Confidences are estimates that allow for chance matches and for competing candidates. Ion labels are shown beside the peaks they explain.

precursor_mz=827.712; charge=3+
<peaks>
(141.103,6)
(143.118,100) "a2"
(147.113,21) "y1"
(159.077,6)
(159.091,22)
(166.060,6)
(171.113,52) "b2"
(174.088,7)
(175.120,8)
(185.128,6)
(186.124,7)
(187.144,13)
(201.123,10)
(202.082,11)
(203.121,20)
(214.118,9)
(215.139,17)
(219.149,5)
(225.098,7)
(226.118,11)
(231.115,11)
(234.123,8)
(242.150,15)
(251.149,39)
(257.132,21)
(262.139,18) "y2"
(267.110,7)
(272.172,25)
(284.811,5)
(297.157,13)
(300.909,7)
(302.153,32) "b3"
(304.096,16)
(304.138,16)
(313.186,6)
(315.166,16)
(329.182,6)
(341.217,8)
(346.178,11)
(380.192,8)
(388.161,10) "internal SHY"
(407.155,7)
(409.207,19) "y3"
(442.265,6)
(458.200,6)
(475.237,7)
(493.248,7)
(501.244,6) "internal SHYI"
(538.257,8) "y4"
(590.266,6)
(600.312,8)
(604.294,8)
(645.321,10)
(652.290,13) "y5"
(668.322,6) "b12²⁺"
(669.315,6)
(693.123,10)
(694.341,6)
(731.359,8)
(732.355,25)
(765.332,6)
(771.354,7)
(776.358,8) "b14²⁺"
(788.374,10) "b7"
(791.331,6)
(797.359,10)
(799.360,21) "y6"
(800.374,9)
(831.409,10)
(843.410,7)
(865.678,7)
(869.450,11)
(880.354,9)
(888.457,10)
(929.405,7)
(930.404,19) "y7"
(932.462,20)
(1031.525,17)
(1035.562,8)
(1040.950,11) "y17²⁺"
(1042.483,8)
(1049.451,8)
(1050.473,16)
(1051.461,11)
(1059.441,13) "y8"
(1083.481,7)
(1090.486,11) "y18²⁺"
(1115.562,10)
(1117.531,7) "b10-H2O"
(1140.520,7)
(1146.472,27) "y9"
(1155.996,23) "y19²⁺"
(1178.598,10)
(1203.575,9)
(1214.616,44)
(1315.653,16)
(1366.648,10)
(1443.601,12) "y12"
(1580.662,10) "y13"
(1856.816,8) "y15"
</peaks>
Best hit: AVMVSHYIHD[Dehydrated]LSSEMFNEFDK
ID confidence: 0.60
Other possibilities: AVMVSHYIHDLS[Dehydrated]SEMFNEFDK (confidence 0.25)
Neutral mass: 2480.114 Da

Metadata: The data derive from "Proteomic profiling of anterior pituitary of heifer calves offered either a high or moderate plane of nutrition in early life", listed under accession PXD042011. Organism: Bos taurus. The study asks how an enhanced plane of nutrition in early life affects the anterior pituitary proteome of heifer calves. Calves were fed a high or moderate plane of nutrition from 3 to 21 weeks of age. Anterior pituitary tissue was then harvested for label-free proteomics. The sample: material: anterior pituitary; treatment: high plane of nutrition; time: 21 weeks of age. Proteins were subjected to digestion with trypsin. Fragmentation: HCD; instrument: Q Exactive HF.